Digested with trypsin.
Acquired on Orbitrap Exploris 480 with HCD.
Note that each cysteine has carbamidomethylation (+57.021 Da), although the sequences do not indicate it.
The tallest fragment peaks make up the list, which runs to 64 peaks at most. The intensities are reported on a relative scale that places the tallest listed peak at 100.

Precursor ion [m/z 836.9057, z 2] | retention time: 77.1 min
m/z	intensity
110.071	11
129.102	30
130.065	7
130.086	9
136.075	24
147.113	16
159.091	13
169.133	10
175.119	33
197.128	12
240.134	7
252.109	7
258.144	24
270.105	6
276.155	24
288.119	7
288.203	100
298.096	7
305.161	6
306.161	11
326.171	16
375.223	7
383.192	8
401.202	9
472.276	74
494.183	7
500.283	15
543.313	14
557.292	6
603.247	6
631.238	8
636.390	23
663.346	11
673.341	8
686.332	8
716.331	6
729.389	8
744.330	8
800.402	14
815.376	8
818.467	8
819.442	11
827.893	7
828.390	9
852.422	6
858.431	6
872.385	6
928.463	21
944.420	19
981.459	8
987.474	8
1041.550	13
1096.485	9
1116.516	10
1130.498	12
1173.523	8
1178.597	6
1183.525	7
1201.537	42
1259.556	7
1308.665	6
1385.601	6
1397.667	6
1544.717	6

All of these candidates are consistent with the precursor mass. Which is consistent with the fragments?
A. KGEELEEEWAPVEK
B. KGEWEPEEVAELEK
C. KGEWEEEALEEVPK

A; KGEELEEEWAPVEK.

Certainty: near certain
Identified fragments: 472.276 [y4], 1201.537 [b10], 129.102 [y1-H2O], 276.155 [y2], 258.144 [y2-H2O], 944.420 [b8], 326.171 [internal PVE], 147.113 [y1], 543.313 [y5], 159.091 [imm. W], 1130.498 [b9], 1116.516 [y9], 828.390 [prec-NH3 2+], 130.086 [y1-NH3], 987.474 [y8], 686.332 [b6], 815.376 [b7], 729.389 [y6], 827.893 [prec-H2O 2+], 375.223 [y3], 1183.525 [b10-H2O], 858.431 [y7], 1397.667 [b12], 1544.717 [y13], 557.292 [b5]
Probable co-eluting peptide: YSYYDESQGEIYR (2+, m/z 836.86): 175.119 [y1], 852.422 [y7], 981.459 [y8], 1096.485 [y9], 1259.556 [y10]